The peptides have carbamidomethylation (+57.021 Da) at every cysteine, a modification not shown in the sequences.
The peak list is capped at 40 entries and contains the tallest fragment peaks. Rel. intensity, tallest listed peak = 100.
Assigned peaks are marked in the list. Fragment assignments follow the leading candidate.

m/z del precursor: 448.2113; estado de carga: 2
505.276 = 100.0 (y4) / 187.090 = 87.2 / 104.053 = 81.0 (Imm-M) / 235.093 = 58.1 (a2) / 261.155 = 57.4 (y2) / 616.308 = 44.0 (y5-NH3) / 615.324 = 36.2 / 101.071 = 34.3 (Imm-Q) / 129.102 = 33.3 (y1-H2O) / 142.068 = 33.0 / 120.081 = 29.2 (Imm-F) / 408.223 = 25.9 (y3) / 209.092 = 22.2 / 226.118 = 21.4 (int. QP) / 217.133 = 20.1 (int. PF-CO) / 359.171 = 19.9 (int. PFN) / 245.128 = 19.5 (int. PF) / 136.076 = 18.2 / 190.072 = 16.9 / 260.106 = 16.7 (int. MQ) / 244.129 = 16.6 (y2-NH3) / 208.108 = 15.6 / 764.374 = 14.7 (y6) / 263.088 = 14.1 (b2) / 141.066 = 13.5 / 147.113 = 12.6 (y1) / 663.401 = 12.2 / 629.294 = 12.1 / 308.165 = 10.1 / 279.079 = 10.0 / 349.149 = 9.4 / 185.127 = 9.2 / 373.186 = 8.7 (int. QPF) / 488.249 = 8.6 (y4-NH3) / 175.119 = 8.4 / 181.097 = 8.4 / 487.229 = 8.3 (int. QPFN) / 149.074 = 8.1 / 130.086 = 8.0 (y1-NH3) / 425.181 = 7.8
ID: MMQPFNK
Est. probability: 99%
Modifications: none; Formula: C39H62N10O10S2; Precursor mass error: -1.3 ppm; Bond coverage: 6 of 6; Taxon: Homo sapiens; Order not fixed by the main ion series: none

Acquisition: Sample species: Homo sapiens. Conditions of this sample: strain: HEK293; material: cells; extract: total proteome; method: SILAC labelling; fraction: 03. Proteins were subjected to digestion with trypsin. Fragmentation by HCD.